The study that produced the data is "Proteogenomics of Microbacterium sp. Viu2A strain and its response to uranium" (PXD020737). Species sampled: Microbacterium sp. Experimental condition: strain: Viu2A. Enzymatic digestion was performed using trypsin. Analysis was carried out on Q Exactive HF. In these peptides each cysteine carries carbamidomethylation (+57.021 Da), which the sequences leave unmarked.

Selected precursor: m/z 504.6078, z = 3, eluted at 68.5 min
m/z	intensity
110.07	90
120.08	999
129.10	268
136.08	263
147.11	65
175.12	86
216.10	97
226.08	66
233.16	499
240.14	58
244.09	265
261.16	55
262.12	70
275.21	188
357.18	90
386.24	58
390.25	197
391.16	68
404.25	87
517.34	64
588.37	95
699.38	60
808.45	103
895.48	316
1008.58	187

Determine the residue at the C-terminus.
It is lysine (K).

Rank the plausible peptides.
LFNELSGYAIEKK, 0.99

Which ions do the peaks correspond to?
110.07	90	unknown
120.08	999	immonium F
129.10	268	y1-H2O
136.08	263	immonium Y
147.11	65	y1
175.12	86	unknown
216.10	97	internal NE-CO
226.08	66	internal NE-H2O
233.16	499	a2
240.14	58	unknown
244.09	265	internal NE
261.16	55	b2
262.12	70	internal FN
275.21	188	y2
357.18	90	internal NEL
386.24	58	y3-H2O
390.25	197	unknown
391.16	68	unknown
404.25	87	y3
517.34	64	y4
588.37	95	y5
699.38	60	unknown
808.45	103	y7
895.48	316	y8
1008.58	187	y9

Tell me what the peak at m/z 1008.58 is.
The m/z 1008.58 peak is y9, meaning the last 9 residues (LSGYAIEKK), charge 1+.

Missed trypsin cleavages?
Missed sites: 1, after K12.

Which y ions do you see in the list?
y1, y2, y3, y4, y5, y7, y8 and y9.

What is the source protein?
Polyphosphate kinase (ppk, A0A147F6V8, Microbacterium testaceum), residues 516 to 528; number of other genes with the same peptide: 2.